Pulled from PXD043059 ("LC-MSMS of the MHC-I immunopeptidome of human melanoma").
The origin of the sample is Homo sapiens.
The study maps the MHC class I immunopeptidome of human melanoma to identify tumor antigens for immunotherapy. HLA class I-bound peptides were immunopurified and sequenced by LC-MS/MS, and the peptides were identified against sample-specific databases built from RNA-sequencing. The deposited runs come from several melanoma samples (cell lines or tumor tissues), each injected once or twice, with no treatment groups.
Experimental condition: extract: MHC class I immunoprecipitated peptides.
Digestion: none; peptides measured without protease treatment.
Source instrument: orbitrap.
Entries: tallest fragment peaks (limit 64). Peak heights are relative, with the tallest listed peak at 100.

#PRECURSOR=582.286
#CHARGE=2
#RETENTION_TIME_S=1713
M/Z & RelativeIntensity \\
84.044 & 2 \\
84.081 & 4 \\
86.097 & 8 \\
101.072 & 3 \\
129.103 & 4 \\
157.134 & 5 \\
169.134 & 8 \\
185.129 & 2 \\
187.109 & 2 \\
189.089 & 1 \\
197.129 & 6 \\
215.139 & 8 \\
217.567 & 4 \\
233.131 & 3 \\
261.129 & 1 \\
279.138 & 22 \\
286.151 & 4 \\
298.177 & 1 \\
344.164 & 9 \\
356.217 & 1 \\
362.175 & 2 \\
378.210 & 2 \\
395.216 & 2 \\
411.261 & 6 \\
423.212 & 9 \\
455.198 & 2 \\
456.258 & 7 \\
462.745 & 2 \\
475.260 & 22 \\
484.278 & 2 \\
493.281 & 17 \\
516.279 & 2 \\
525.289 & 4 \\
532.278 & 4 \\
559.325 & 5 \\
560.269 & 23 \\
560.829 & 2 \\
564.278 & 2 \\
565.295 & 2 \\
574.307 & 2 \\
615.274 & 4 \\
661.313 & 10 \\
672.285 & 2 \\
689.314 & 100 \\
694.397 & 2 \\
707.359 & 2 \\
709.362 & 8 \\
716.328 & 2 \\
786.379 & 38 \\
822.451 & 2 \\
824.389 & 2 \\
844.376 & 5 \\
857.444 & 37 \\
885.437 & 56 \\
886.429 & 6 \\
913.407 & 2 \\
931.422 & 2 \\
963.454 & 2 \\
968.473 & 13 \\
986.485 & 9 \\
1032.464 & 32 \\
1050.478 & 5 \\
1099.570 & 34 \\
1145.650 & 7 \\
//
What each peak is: 279.138 (y2 +M(ox)I), 378.210 (y3 +V), 475.260 (y4 +P), 286.151 (b2 +RE), 423.212 (b3 +H), 560.269 (b4 +H), 689.314 (b5 +E), 885.437 (b7 +PV), 1032.464 (b8 +M(ox)), 215.139 (y2-CH4SO), 261.129 (y2-H2O), 411.261 (y4-CH4SO), 362.175 (y6-H2O^2), 672.285 (b5-NH3), 968.473 (b8-CH4SO), 395.216 (a3), 532.278 (a4), 857.444 (a7), 169.134 (PV-CO internal), 197.129 (PV internal), 344.164 (PVM(ox) internal), 84.044 (E-H2O immonium), 86.097 (L/I immonium)
Peptide candidates:
#1 REHHEPVM(ox)I: 0.99
PTMs: oxidation on M8
Elemental formula: C49H78N16O15S
Monoisotopic mass: 1162.5553 Da
Explained intensity: 63%
Bonds covered: 7 of 8
From protein: Death-associated protein kinase 1 (DAPK1, P53355)
Neutral mass: 1162.557 Da